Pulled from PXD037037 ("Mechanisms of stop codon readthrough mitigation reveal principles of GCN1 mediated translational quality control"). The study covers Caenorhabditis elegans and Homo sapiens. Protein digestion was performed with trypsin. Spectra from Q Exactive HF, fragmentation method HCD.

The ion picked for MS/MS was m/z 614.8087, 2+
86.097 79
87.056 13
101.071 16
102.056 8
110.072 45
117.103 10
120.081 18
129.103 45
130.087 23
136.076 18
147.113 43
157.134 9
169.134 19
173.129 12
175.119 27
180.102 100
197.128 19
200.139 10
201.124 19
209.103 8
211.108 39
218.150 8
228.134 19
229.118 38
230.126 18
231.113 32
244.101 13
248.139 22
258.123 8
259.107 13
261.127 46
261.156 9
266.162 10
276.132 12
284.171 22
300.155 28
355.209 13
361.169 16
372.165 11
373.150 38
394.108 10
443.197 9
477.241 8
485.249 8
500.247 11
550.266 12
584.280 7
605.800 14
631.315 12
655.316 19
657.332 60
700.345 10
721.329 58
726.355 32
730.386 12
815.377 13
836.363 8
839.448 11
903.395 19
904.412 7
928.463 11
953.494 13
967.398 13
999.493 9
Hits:
- QFNLAANDAHK [0.99]
PTMs: none
Molecular formula: C53H81N17O17
Error: +2.6 ppm
Backbone bonds with an ion: 8 of 10
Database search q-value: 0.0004
Measured neutral mass: 1227.603 Da
Explained peaks:
147.113	y1
284.171	y2
355.209	y3
584.280	y5
655.316	y6
726.355	y7
839.448	y8
953.494	y9
477.241	y9++
276.132	b2
129.103	y1-H2O
130.087	y1-NH3
266.162	y2-H2O
258.123	b2-H2O
259.107	b2-NH3
372.165	b3-H2O
373.150	b3-NH3
485.249	b4-H2O
101.071	a1
248.139	a2
605.800	precursor-H2O++
86.097	imm L/I
87.056	imm N
110.072	imm H
120.081	imm F